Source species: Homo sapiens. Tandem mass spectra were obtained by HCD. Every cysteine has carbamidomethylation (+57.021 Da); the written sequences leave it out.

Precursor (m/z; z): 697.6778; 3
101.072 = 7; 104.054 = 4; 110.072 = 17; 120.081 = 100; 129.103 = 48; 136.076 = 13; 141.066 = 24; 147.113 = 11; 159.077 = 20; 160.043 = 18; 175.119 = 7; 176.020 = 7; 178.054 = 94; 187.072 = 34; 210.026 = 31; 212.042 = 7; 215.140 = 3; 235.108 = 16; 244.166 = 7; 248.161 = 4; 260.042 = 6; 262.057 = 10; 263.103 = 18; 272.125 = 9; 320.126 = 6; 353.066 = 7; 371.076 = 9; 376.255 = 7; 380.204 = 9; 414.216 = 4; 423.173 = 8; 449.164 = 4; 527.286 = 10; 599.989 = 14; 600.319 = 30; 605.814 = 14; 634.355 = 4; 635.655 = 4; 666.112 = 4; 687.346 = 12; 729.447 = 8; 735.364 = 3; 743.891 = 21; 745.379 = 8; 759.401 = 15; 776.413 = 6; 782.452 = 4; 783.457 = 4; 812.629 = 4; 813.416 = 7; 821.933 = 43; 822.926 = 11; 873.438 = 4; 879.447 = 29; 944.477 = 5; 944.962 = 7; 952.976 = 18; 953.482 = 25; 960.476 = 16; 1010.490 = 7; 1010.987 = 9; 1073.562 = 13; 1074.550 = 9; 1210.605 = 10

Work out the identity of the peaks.
- y1, 147.113
- y2, 248.161
- y3, 376.255
- y7, 759.401
- y7 2+, 380.204
- y8, 873.438
- y9, 960.476
- y10, 1073.562
- y11 2+, 605.814
- y12 2+, 687.346
- y13 2+, 743.891
- y15 2+, 821.933
- y16 2+, 879.447
- y17 2+, 952.976
- y17 3+, 635.655
- y18 2+, 1010.490
- b2, 187.072
- b4, 449.164
- y1-H2O, 129.103
- y15-NH3 2+, 813.416
- y17-NH3 2+, 944.477
- a2, 159.077
- internal-DF-CO, 235.108
- internal-DF, 263.103
- internal-DGV, 272.125
- internal-FDG, 320.126
- internal-LYH, 414.216
- H immonium, 110.072
- F immonium, 120.081
- Y immonium, 136.076
- y17 2+ 13C, 953.482
- y18 2+ 13C, 1010.987

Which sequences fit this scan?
{"ADFDGVLYHISNPNGDKTK": "99%"}